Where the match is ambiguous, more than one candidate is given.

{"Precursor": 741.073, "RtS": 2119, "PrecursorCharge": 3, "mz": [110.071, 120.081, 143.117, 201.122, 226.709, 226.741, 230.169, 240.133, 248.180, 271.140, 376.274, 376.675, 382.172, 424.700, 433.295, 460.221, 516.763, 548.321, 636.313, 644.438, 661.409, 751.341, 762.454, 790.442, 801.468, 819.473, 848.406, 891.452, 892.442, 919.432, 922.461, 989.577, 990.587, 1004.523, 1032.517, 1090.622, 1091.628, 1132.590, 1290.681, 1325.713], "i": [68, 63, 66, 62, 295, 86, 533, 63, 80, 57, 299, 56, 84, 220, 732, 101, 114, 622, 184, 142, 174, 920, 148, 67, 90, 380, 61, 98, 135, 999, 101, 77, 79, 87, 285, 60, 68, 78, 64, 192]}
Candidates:
- (+229.16)-AGYDDPAIVTGIGTIDGK(+229.16), 99%
Modified residues: a TMT 6/10/11-plex tag on the N-terminus and a TMT 6/10/11-plex tag on K18
Elemental formula: C93[13C]8H163N21[15N]2O32
Measured neutral mass: 2220.197 Da
Order not fixed by the main ion series: A1-D4, P6-A7, G11-I12
Ion assignments:
201.12 internal VT
230.17 intact tag
376.27 y1
433.30 y2
548.32 y3
636.31 b4
661.41 y4
751.34 b5
762.45 y5
801.47 y6-H2O
819.47 y6
919.43 b7
989.58 y8
990.59 y8 iso1
1004.52 a8
1032.52 b8
1090.62 y9
1091.63 y9 iso1

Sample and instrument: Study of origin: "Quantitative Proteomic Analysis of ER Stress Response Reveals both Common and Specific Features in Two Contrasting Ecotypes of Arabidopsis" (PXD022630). Organism of origin: Arabidopsis thaliana. Sample conditions: material: whole seedlings. Digestion enzyme: trypsin. Instrument = Q Exactive; fragmentation = HCD.